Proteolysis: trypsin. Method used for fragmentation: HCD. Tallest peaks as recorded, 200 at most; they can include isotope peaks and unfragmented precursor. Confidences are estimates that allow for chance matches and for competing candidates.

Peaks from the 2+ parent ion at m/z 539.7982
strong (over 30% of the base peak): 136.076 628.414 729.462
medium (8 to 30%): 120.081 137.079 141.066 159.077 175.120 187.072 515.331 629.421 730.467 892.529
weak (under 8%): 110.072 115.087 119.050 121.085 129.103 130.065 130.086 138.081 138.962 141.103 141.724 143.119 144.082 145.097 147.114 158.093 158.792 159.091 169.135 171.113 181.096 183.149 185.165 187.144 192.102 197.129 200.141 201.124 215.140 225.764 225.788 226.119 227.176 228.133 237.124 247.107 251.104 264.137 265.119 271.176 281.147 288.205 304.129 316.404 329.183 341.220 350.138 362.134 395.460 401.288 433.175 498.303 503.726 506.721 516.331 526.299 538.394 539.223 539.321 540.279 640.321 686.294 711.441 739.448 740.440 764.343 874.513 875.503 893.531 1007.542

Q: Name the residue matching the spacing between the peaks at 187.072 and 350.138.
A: Observed 163.066, residue mass 163.063, matched to tyrosine (Y).

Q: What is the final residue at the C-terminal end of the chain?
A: Arginine, written R.

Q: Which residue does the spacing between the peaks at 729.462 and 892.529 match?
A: Taking the difference yields 163.067, in agreement with tyrosine (Y), residue mass 163.063.

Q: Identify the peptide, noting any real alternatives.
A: ADYTLNLLR (very strong)

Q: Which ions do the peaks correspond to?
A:
* 136.076 = immonium Y
* 137.079 = immonium Y 13C
* 138.081 = immonium Y 13C2
* 158.093 = y1-NH3
* 159.077 = a2
* 175.120 = y1
* 187.072 = b2
* 187.144 = TL-CO internal
* 197.129 = TL-H2O internal
* 200.141 = LN-CO internal
* 215.140 = TL internal
* 227.176 = LL internal
* 228.133 = LN internal
* 237.124 = YT-CO internal
* 247.107 = YT-H2O internal
* 265.119 = YT internal
* 271.176 = y2-NH3
* 288.205 = y2
* 329.183 = TLN internal
* 341.220 = LNL internal
* 350.138 = b3
* 401.288 = y3
* 433.175 = b4-H2O
* 498.303 = y4-NH3
* 515.331 = y4
* 516.331 = y4 13C
* 628.414 = y5
* 629.421 = y5 13C
* 729.462 = y6
* 730.467 = y6 13C
* 874.513 = y7-H2O
* 875.503 = y7-NH3
* 892.529 = y7
* 893.531 = y7 13C